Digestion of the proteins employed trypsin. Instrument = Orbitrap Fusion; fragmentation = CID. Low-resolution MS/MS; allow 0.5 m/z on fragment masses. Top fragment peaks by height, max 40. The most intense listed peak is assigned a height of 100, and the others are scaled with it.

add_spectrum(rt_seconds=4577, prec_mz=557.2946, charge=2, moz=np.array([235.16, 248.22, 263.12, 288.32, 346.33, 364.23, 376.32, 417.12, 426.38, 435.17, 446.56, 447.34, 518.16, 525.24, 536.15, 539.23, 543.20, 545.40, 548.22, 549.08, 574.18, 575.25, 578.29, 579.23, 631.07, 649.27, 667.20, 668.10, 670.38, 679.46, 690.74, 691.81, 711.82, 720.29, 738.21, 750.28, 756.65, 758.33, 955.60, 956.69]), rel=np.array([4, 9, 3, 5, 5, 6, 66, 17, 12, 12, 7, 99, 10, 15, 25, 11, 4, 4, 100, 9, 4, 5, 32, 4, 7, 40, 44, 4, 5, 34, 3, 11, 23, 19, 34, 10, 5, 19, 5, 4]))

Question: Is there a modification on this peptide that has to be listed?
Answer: Yes. Modification list: a TMT 6/10/11-plex tag on K8.

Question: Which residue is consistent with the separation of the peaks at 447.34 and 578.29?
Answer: gap=130.95; residue=methionine (M); residue mass=131.04

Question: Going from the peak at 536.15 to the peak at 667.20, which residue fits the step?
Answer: That is a gap of 131.05, so it matches methionine (M) (residue mass 131.04).

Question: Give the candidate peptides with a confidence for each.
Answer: DFTATMAK(tmt) - 99%

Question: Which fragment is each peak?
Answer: 235.16 a2+, 263.12 b2+, 364.23 b3+, 376.32 y1+, 417.12 b4-H2O+, 426.38 y6++, 435.17 b4+, 447.34 y2+, 518.16 b5-H2O+, 536.15 b5+, 548.22 precursor-H2O++, 578.29 y3+, 579.23 y3+ iso1, 649.27 b6-H2O+, 667.20 b6+, 668.10 b6+ iso1, 679.46 y4+, 720.29 b7-H2O+, 738.21 b7+, 750.28 y5+

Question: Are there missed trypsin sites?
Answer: None were missed.

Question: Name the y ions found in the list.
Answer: y1, y2, y3, y4, y5 and y6.

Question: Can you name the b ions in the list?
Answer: b2, b3, b4, b5, b6 and b7.

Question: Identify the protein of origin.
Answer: pyruvate dehydrogenase (NADP(+)) (B0F472), residues 367 to 374; number of other genes with the same peptide: 1.